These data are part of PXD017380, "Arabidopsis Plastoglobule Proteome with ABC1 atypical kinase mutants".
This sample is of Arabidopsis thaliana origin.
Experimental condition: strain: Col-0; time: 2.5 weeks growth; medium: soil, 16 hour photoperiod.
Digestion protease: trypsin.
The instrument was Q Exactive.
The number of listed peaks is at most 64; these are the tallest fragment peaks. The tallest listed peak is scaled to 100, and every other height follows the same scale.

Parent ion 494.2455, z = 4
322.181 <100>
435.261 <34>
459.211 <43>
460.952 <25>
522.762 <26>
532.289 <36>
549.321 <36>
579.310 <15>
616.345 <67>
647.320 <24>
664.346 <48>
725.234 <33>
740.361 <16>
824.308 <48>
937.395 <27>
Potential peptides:
1. DVNEQDVLLFIDNIFR with an aluminium ion in place of three protons (+23.958 Da) (unlocalised), 0.40
Labelled peaks: y2 = 322.181, y4-17 = 532.289, y4 = 549.321, y5-17 = 647.320, y5 = 664.346, b6 = 725.234, b7 = 824.308, b8 = 937.395